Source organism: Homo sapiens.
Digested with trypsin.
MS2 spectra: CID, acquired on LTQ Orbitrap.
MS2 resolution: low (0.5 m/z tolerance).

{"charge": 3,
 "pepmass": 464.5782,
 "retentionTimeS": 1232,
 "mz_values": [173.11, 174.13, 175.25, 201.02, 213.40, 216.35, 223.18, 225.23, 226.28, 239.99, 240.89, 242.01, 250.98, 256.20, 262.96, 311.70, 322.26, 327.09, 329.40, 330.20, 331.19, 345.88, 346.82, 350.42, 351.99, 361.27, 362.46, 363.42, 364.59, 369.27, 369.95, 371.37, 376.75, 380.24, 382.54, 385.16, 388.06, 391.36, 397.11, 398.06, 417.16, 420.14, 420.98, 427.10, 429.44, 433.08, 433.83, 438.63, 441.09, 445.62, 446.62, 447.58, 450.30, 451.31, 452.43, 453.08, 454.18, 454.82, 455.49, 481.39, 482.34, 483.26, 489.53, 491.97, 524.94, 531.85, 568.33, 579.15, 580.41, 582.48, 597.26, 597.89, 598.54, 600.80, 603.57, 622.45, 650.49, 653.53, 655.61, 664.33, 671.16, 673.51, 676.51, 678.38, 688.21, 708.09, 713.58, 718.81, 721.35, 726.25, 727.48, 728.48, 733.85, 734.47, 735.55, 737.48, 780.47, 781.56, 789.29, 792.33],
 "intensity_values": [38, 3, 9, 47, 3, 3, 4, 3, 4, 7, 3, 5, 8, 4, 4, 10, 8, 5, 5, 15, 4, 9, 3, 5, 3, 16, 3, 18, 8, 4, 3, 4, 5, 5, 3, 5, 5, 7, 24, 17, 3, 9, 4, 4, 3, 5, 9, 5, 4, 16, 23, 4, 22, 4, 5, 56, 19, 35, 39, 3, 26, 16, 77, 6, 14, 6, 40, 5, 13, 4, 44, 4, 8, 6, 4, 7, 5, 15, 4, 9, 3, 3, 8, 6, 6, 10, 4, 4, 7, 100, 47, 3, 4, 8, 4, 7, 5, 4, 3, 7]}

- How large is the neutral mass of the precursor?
  1390.713 Da [(m/z − 1.00728) × 3].

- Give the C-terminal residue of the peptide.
  Arginine, R.

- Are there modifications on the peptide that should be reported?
  The answer is no.

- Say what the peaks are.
  175.25 y1
311.70 b6-H2O++
361.27 b7-H2O++
369.27 y3
397.11 b4-H2O or b8-H2O++
455.49 b9++
489.53 y9++
524.94 y10++
568.33 y11++
653.53 y6

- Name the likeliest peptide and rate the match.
  QQSAPQVAVNGHR
Posterior probability: 0.99

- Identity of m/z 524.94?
  Peak m/z 524.94 -> y10++: the last 10 residues (APQVAVNGHR), charge 2+.

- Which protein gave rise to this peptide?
  Epidermal growth factor receptor kinase substrate 8-like protein 1 (EPS8L1, Q8TE68), residues 452 to 464.

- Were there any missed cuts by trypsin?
  The peptide contains none.

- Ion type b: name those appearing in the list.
  b9.